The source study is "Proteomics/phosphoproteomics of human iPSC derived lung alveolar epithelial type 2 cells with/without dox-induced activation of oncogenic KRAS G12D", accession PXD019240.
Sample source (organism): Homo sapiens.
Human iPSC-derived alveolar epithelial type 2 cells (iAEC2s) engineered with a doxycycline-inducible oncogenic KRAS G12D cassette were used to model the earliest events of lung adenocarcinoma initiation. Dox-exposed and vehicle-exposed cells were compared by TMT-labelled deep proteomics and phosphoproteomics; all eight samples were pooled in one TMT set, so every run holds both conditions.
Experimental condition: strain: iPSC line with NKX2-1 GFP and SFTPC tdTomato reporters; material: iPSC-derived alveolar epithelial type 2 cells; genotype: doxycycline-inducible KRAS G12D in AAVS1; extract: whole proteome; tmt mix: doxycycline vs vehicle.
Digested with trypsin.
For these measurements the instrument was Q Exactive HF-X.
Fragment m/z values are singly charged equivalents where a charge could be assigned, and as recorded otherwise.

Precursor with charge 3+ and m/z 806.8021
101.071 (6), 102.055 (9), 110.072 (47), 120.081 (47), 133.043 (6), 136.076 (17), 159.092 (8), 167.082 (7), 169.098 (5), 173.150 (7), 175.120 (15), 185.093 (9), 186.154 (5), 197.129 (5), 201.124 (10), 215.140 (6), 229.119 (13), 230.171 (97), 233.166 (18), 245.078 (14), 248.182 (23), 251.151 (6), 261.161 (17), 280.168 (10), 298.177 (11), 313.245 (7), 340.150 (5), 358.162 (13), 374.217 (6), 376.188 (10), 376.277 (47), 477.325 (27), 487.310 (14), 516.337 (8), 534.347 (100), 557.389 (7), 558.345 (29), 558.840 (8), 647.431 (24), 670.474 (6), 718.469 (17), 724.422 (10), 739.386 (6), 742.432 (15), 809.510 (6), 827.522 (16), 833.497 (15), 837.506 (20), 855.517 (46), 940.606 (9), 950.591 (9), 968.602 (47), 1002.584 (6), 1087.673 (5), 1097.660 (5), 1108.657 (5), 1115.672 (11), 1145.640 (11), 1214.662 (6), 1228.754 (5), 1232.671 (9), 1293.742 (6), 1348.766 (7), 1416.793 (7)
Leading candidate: EK(tmt)APSIIFIDELDAIGTK(tmt)
Estimated confidence: confident, 99%
Mass error: +0.9 ppm
Bonds covered: 13 of 17
From protein: 26S proteasome regulatory subunit 6A (PSMC3, P17980)
Protein's organism: Homo sapiens
Precursor neutral mass: 2417.384 Da
Peak identities: a1 = 102.055, Imm-F = 120.081, internal-PS-H2O = 167.082, internal-AP = 169.098, internal-PS = 185.093, internal-SI = 201.124, internal-ID = 229.119, whole tag = 230.171, internal-IF-CO = 233.166, internal-DE = 245.078, internal-IF = 261.161, internal-PSI-H2O = 280.168, internal-PSI = 298.177, internal-IDE-H2O = 340.150, internal-IDE = 358.162, internal-FID = 376.188, y1 = 376.277, y2 = 477.325, b2 = 487.310, y3-H2O = 516.337, y3 = 534.347, b3 = 558.345, y4 = 647.431, y5 = 718.469, b5-H2O = 724.422, b5 = 742.432, a6 = 827.522, y6 = 833.497, b6-H2O = 837.506, b6 = 855.517, a7 = 940.606, b7-H2O = 950.591, b7 = 968.602, a8 = 1087.673, b8-H2O = 1097.660, b8 = 1115.672, b9 = 1228.754